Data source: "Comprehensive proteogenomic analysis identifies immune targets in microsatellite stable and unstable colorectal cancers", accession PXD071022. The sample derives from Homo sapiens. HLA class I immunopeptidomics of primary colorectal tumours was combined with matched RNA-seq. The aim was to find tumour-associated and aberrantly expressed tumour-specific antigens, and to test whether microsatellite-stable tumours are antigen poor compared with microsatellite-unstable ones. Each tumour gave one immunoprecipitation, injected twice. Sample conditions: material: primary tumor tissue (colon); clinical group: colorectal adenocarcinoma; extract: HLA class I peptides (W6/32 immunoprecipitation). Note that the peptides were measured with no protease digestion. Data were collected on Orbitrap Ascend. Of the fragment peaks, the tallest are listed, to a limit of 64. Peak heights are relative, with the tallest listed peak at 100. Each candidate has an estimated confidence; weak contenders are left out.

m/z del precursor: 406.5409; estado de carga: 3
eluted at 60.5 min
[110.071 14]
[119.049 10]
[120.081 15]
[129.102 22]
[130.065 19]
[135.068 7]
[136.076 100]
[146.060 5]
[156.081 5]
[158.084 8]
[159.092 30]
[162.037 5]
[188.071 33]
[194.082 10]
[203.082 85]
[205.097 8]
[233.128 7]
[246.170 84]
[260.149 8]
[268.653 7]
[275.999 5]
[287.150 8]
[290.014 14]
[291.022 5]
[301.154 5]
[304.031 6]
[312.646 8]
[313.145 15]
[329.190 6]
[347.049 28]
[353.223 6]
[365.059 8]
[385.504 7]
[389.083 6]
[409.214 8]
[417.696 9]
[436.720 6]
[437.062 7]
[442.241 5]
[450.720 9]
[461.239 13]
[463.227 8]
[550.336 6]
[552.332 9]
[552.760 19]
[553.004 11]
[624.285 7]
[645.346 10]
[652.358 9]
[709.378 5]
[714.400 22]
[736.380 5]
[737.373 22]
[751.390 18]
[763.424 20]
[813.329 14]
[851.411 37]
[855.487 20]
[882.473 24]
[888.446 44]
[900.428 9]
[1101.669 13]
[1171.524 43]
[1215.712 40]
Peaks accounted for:
| m/z | ion |
|---|---|
| 136.076 | immonium Y |
| 888.446 | y6+ |
| 159.092 | immonium W |
| 737.373 | b6+ |
| 552.760 | y8++ |
| 751.390 | y5+ |
| 110.071 | immonium H |
| 205.097 | y1+ |
| 709.378 | a6+ |
What it could be:
#1 ISEHNRLYW | 98%
Calculated mass: 1216.5989 Da
Mass error: +1.6 ppm
Explained intensity: 24%
Protein match: T cell receptor beta variable 7-9 (TRBV7-9, P04435)
Location: 45-53
Protein's organism: Homo sapiens